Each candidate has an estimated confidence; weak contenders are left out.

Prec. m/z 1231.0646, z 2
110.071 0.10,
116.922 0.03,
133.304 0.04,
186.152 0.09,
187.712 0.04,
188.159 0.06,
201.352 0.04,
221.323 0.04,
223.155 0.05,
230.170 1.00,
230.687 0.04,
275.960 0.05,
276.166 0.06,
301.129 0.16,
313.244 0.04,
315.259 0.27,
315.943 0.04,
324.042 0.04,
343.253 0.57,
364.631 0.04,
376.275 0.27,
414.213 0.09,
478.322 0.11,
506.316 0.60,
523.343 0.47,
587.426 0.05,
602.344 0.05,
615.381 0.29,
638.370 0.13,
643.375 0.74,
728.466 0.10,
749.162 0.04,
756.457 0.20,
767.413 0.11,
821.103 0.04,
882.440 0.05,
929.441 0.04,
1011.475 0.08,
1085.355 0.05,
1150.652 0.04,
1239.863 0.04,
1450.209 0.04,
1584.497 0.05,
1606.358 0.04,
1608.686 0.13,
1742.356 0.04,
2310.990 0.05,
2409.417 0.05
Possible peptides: {"[+229.1629]-IYHLPDAES[+79.9663]DEDEDFK[+229.1629]": "near certain, 99%"}
Mods: a TMT 6/10/11-plex tag on the N-terminus, phosphorylation on S9 and a TMT 6/10/11-plex tag on K16 | Precursor error: +0.3 ppm | Matched intensity: 79% | Taxon: Homo sapiens | Measured neutral mass: 2460.115 Da | Residues whose order the peaks leave open: P5-D10
Assignments: immonium H at 110.071, tag ion at 230.170, int(YH) at 301.129, a1 at 315.259, b1 at 343.253, y1 at 376.275, int(YHL) at 414.213, a2 at 478.322, b2 at 506.316, y2 at 523.343, a3 at 615.381, y3 at 638.370, b3 at 643.375, a4 at 728.466, b4 at 756.457, y4 at 767.413, y5 at 882.440, y6 at 1011.475

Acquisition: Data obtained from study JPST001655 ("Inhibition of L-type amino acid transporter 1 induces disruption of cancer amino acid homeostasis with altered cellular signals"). The sample is from Homo sapiens. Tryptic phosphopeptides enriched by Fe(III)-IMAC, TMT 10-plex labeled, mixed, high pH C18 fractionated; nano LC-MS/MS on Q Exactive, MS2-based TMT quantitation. The sample: material: biliary tract cancer cells; strain: KKU-100; time: 15 min; extract: Fe(III)-IMAC phosphopeptide enrichment. Enzyme used for proteolysis: trypsin. Tandem mass spectra were obtained on Q Exactive.